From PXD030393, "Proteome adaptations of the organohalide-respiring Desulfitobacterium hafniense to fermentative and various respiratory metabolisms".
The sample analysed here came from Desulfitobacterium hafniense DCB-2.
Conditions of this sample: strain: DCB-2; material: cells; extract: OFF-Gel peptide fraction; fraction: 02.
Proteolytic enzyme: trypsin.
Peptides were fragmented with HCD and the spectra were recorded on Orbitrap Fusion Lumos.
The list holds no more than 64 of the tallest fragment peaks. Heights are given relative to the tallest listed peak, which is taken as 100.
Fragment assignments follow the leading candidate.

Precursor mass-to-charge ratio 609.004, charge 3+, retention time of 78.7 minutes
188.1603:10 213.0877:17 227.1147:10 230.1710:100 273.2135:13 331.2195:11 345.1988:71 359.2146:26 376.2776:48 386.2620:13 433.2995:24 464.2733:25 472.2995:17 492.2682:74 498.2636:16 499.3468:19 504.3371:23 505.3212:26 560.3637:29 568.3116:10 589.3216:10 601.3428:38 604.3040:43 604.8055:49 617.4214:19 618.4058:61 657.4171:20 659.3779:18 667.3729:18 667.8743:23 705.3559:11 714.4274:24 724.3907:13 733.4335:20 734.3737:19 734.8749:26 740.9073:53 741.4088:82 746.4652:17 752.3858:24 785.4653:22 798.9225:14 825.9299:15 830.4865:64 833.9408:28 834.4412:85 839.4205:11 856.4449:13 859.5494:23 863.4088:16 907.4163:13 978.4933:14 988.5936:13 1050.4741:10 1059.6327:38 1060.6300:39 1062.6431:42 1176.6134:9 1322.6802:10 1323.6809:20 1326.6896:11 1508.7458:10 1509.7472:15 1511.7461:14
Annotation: 376.2776 is y1 +K(tmt); 505.3212 is y2 +E; 618.4058 is y3 +L; 733.4335 is y4 +D; 830.4865 is y5 +P; 667.3729 is y9^2+; 740.9073 is y10^2+ +F; 345.1988 is b1 +(tmt)-D; 492.2682 is b2 +F; 589.3216 is b3 +P; 752.3858 is b4 +Y; 839.4205 is b5 +S; 498.2636 is b6^2+ +R; 604.3040 is b8^2+ +PD; 734.3737 is b4-18; 978.4933 is b6-17; 464.2733 is a2; 724.3907 is a4; 230.1710 is intact tag; 604.8055 is b8^2+ isotope; 667.8743 is y9^2+ isotope; 741.4088 is y10^2+ isotope
ID: (tmt)-DFPYSRPDLEK(tmt)
Probability correct: 0.99
Modified residues: a TMT 6/10/11-plex tag on the N-terminus and a TMT 6/10/11-plex tag on K11 | Theoretical neutral mass: 1823.9823 Da | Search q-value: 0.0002 | Source protein: Oligoendopeptidase, M3 family (Dhaf_2943, B8FYP3) | Position in protein: 5-15 | Species: Desulfitobacterium hafniense | Neutral mass: 1823.990 Da